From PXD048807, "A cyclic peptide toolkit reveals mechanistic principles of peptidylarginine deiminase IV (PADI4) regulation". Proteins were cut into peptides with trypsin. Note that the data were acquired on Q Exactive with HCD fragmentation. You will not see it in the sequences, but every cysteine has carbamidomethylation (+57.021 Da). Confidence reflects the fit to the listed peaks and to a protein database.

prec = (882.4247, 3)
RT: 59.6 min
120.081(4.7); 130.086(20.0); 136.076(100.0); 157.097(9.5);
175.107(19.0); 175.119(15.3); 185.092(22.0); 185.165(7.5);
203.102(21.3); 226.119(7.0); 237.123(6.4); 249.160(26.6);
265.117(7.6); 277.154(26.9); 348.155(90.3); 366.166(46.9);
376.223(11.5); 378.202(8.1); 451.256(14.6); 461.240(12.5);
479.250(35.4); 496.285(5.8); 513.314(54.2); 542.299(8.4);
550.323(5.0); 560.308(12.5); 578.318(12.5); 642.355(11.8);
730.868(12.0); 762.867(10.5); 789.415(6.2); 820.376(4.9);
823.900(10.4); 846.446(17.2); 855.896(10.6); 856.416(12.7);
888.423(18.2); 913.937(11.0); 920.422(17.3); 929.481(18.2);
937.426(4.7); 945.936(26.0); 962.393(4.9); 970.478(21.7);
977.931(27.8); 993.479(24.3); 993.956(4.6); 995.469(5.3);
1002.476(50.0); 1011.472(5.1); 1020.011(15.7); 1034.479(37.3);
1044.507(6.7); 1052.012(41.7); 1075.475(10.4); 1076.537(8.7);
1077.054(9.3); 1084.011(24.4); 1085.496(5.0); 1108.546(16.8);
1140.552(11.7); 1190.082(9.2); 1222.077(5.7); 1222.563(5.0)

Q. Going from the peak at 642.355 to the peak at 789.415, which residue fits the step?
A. The residue matching the gap of 147.060 is phenylalanine (F), residue mass 147.068.

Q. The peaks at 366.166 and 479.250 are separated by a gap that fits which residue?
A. A residue mass of 113.084, that of leucine or isoleucine (L/I), matches the observed gap of 113.084.

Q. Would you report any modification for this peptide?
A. Yes, the peptide bears oxidation on M12 and oxidation on M15.

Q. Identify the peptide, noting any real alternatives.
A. TTYLVLDEADRM(ox)LDM(ox)GFEPQIR
Estimated confidence: 99%

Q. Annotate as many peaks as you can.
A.
mz,ion
120.081,F immonium
136.076,Y immonium
175.107,a(2)
175.119,y(1)
185.092,b(2)-H2O
203.102,b(2)
226.119,int. PQ
237.123,int. TY-CO
249.160,int. YL-CO
265.117,int. TY
277.154,int. YL
348.155,b(3)-H2O
366.166,b(3)
376.223,int. YLV
378.202,int. TYL
451.256,a(4)
461.240,b(4)-H2O
479.250,b(4)
496.285,y(4)-NH3
513.314,y(4)
550.323,a(5)
560.308,b(5)-H2O
578.318,b(5)
642.355,y(5)
730.868,y(12)-CH4SO^2
762.867,y(12)^2
789.415,y(6)
820.376,y(13)^2
823.900,y(14)-CH4SO^2
846.446,y(7)
855.896,y(14)^2
888.423,y(15)-CH4SO^2
920.422,y(15)^2
929.481,y(8)-CH4SO
945.936,y(16)-CH4SO^2
977.931,y(16)^2
993.479,y(8)
1002.476,y(17)-CH4SO^2
1034.479,y(17)^2
1044.507,y(9)-CH4SO
1052.012,y(18)-CH4SO^2
1084.011,y(18)^2
1108.546,y(19)-CH4SO^2
1140.552,y(19)^2
1190.082,y(20)-CH4SO^2
1222.077,y(20)^2

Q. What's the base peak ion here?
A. The ion observed at m/z 136.076 is Y immonium. It represents the immonium ion of tyrosine.

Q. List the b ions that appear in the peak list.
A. b2, b3, b4 and b5.